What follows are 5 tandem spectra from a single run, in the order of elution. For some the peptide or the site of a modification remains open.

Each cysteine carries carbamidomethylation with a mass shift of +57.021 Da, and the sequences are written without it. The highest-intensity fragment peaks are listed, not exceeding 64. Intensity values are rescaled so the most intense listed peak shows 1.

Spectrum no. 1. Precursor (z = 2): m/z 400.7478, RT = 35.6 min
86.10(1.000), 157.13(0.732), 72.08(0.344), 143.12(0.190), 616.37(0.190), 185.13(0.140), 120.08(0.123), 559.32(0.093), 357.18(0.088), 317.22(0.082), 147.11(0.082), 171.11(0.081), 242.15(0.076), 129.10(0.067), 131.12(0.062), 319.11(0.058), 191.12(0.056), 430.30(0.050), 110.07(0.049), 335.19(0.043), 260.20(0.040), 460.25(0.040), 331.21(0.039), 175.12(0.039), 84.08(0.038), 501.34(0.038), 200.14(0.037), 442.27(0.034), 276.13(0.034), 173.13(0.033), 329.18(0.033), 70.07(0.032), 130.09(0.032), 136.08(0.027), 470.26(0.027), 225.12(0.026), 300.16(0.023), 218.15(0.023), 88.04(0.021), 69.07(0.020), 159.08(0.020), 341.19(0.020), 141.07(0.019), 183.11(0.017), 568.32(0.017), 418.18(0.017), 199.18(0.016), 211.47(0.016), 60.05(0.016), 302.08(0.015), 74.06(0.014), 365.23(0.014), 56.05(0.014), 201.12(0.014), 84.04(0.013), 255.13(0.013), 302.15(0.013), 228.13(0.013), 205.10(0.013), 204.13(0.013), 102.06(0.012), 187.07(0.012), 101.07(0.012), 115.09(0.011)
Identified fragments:
immonium L/I	86.10
a2	157.13
internal-LG-CO	143.12
y6	616.37
b2	185.13
y3	317.22
y1	147.11
internal-LG	171.11
b3	242.15
y1-H2O	129.10
y4	430.30
immonium K-NH3	84.08
y1-NH3	130.09
internal-GEL	300.16
internal-GE-CO	159.08
immonium E-H2O	84.04
y2	204.13
immonium E	102.06
internal-GE	187.07
Suggested sequence: LAGELLGK
Est. probability: 85%
Also possible: nothing close
Explained intensity: 62%

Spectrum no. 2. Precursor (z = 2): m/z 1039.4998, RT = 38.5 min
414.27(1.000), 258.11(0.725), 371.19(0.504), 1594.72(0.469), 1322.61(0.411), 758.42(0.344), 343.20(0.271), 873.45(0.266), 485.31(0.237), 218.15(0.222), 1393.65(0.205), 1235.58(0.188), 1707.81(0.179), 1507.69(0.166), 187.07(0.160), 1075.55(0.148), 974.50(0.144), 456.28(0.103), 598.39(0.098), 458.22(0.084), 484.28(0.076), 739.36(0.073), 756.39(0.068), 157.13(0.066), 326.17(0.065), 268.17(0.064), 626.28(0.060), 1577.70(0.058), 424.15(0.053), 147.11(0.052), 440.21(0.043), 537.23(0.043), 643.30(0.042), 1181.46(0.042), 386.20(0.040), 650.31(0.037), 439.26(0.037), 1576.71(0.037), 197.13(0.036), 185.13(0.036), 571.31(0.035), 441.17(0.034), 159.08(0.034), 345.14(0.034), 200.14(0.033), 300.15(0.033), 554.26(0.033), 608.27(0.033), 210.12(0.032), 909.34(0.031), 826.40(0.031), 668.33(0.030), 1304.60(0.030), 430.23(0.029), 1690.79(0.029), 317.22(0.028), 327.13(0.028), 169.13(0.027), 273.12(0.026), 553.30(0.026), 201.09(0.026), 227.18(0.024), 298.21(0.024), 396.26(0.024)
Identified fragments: nothing assigned
Suggested sequence: not identified
Part of the spectrum fits: GEAIISNASCTTNCLAPVAK (2+, m/z 1039.01): y1 147.11, b2 187.07, y2 218.15, b3 258.11, y3 317.22, b4 371.19, y4 414.27, b5 484.28, y5 485.31, b6 571.31, y6 598.39, b8 756.39, y7 758.42

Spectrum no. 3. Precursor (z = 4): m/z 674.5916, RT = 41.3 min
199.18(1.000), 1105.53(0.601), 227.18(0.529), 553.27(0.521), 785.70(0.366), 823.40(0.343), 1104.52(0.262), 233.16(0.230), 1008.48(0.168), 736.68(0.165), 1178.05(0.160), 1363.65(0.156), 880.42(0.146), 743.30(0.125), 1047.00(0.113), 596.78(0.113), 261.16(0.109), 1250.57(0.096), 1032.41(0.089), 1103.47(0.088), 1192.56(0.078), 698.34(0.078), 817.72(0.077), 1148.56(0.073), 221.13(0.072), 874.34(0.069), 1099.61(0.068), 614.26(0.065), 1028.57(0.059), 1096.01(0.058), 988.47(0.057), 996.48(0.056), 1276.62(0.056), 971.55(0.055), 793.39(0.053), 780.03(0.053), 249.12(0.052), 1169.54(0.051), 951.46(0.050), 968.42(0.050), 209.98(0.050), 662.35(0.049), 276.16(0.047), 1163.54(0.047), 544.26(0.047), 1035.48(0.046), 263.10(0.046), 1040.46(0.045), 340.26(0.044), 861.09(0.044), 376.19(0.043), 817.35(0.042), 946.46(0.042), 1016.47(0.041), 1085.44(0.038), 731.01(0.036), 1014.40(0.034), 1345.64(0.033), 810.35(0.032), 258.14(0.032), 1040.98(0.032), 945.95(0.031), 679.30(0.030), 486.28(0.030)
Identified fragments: nothing assigned
Suggested sequence: no reliable match

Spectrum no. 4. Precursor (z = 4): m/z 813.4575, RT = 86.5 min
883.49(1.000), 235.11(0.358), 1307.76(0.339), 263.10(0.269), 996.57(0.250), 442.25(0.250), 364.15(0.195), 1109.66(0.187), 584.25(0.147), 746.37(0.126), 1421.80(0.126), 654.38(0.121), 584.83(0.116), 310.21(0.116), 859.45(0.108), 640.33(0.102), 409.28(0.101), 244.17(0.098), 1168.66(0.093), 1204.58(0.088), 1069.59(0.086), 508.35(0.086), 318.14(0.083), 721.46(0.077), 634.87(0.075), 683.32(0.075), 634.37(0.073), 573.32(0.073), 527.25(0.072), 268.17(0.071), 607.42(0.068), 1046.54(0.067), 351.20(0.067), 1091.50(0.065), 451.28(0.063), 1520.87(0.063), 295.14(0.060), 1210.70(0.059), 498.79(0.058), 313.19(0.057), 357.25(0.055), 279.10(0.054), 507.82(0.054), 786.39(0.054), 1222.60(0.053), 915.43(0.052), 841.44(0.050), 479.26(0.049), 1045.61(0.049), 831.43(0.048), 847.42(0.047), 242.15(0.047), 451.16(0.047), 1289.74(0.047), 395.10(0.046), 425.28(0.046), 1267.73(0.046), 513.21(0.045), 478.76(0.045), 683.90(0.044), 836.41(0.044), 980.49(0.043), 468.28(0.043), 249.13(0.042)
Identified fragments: nothing assigned
Suggested sequence: no peptide assigned

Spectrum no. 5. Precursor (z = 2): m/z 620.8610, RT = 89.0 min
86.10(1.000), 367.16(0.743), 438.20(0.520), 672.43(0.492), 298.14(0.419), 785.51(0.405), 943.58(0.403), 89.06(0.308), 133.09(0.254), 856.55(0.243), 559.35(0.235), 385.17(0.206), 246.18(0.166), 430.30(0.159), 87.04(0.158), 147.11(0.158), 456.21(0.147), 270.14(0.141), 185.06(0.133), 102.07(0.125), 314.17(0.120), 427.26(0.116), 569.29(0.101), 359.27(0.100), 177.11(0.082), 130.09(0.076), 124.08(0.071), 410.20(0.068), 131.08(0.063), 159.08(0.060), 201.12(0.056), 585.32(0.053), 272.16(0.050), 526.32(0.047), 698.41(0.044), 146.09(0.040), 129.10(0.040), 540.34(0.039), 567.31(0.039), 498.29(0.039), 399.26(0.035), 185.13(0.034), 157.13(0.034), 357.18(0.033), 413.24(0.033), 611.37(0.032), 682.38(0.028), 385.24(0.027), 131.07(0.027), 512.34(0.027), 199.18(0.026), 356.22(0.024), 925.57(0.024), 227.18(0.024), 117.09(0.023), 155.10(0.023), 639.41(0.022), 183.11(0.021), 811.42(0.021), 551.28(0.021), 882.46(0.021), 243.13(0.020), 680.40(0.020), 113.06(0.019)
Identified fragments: nothing assigned
Suggested sequence: none found

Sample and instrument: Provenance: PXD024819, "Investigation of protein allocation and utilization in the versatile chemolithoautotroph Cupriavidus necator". The sample is from Cupriavidus necator H16. Sample details: strain: H16 (DSM 428); genome: GCA_000009285.2; material: whole cells; setting: chemostat steady state; medium: minimal medium, ammonium limitation (fructose carbon source); dilution rate: 0.25 per hour. Proteins were cut into peptides with trypsin. Which instrument and fragmentation? Q Exactive HF and HCD.